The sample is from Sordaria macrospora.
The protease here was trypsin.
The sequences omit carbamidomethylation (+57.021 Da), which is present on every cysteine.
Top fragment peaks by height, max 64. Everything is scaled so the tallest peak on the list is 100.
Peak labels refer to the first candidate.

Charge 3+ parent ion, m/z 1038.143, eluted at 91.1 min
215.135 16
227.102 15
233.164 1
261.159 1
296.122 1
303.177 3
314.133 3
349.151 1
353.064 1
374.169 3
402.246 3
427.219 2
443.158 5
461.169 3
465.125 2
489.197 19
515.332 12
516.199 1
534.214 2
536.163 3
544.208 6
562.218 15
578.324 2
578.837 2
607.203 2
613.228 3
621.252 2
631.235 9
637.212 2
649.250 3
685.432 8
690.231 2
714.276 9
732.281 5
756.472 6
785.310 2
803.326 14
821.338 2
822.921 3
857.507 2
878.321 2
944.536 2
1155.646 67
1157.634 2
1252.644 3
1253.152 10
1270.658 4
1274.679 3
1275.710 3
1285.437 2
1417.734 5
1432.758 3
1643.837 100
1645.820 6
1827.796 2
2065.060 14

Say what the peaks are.
y15 = 1643.837; y11 = 1155.646; PEFD internal = 489.197; b5 = 562.218; PE internal = 227.102; b8-H2O = 803.326; y4 = 515.332; b6-H2O = 631.235; y6 = 685.432; b5-H2O = 544.208; y7 = 756.472; y13 = 1417.734; b7-H2O = 732.281; b4-H2O = 443.158; y12 = 1270.658; y12-H2O = 1252.644; y3 = 402.246; b4 = 461.169; y2 = 303.177; PEF internal = 374.169; b3 = 314.133; b6 = 649.250; b8 = 821.338; y8 = 857.507; a6 = 621.252; y9 = 944.536; y11^2 = 578.324; SDDM[+15.9949] internal = 465.125; b12 = 1285.437; b3-H2O = 296.122

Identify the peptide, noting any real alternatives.
[-17.0265]-QTTM[+15.9949]TSTASDDM[+15.9949]AIPEFDPNSTAGILVQR
Conf.: high, 99%

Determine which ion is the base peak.
m/z 1643.837: y15, the last 15 residues (PEFDPNSTAGILVQR), charge 1+.

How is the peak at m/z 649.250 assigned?
The annotation at m/z 649.250 is b6, which stands for the first 6 residues (QTTMTS), charge 1+.